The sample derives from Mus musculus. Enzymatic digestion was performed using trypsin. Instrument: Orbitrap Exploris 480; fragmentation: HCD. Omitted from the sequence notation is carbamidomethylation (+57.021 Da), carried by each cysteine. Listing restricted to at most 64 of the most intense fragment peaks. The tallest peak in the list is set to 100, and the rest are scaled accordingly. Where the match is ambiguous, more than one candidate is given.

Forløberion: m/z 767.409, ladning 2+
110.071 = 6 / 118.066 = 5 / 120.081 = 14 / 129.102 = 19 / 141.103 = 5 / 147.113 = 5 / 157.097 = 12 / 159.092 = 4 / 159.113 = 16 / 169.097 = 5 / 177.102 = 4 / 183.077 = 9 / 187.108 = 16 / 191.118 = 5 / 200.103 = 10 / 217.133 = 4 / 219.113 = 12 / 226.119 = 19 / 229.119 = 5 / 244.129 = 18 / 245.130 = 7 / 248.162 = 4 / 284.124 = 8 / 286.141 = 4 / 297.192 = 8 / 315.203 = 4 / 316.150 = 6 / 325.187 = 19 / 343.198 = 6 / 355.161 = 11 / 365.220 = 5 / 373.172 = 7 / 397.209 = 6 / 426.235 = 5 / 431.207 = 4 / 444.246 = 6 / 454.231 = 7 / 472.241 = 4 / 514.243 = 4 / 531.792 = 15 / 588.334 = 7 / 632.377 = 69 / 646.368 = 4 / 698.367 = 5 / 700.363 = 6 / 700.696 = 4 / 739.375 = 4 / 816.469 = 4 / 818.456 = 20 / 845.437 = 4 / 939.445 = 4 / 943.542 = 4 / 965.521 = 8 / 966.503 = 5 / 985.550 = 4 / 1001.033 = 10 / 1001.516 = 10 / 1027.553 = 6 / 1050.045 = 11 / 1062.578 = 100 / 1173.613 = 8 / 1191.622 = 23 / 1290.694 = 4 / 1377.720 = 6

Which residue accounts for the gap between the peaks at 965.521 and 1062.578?
Between the peaks lies a gap of 97.057, matching proline (P), for which the residue mass is 97.053.

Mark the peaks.
120.081 -> Imm-F, 129.102 -> a2, 147.113 -> y1, 157.097 -> b2, 159.092 -> Imm-W, 159.113 -> internal VS-CO, 169.097 -> internal VS-H2O, 187.108 -> internal VS, 191.118 -> internal FA-CO, 217.133 -> internal PF-CO, 219.113 -> internal FA, 226.119 -> b3-H2O, 229.119 -> internal VE, 244.129 -> b3, 245.130 -> internal PF, 315.203 -> a4, 316.150 -> internal SVE, 325.187 -> b4-H2O, 343.198 -> b4, 365.220 -> y3, 431.207 -> internal PFW, 444.246 -> a5, 454.231 -> b5-H2O, 472.241 -> b5, 531.792 -> y9 2+, 632.377 -> y6, 698.367 -> internal PFWPGL, 818.456 -> y7, 965.521 -> y8, 1062.578 -> y9, 1173.613 -> y10-H2O, 1191.622 -> y10, 1290.694 -> y11, 1377.720 -> y12

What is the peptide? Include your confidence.
GVSVEPFWPGLFAK
Assignment confidence: very high
Lower-ranked matches: n/a

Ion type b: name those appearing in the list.
b2, b3, b4 and b5.

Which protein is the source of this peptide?
Large ribosomal subunit protein P1 (Rplp1, P47955), residues 36 to 49.

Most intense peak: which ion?
For m/z 1062.578, the assignment is y9: the last 9 residues (PFWPGLFAK), charge 1+.